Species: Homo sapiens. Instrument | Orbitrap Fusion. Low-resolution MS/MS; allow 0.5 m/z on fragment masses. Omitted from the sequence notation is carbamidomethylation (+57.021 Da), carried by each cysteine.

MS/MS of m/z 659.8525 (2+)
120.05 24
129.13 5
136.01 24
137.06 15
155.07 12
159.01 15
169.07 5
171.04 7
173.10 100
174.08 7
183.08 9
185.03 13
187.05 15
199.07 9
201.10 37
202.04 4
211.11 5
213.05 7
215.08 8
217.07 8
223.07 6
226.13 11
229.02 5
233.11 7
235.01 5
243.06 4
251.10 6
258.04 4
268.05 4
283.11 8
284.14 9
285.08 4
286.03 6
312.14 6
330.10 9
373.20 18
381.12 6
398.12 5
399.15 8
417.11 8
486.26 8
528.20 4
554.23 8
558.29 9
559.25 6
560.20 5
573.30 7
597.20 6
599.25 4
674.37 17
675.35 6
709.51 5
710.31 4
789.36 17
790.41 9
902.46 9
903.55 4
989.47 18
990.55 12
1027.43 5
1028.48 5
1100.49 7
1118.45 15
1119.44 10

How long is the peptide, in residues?
Residues: 12.

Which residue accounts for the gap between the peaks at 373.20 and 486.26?
The peaks are 113.06 apart, matching leucine or isoleucine (L/I) with residue mass 113.08.

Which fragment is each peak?
a2 at 173.10, b2 at 201.10, imm. F at 120.05, y3 at 373.20, y9 at 989.47, y7 at 789.36, y6 at 674.37, y10 at 1118.45, y9 iso1 at 990.55, y1 at 155.07, y2 at 226.13, y10 iso1 at 1119.44, b3 at 330.10, b2-H2O at 183.08, y8 at 902.46, y7 iso1 at 790.41, b4-H2O at 399.15, b4 at 417.11, y4 at 486.26, y10-H2O at 1100.49, y5 at 573.30, b3-H2O at 312.14, y6 iso1 at 675.35, y8 iso1 at 903.55

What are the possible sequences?
SLESLDTSLFAK[Label:13C(6)15N(2)] - 0.99

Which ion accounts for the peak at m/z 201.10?
m/z 201.10, ion b2, the first 2 residues (SL), charge 1+.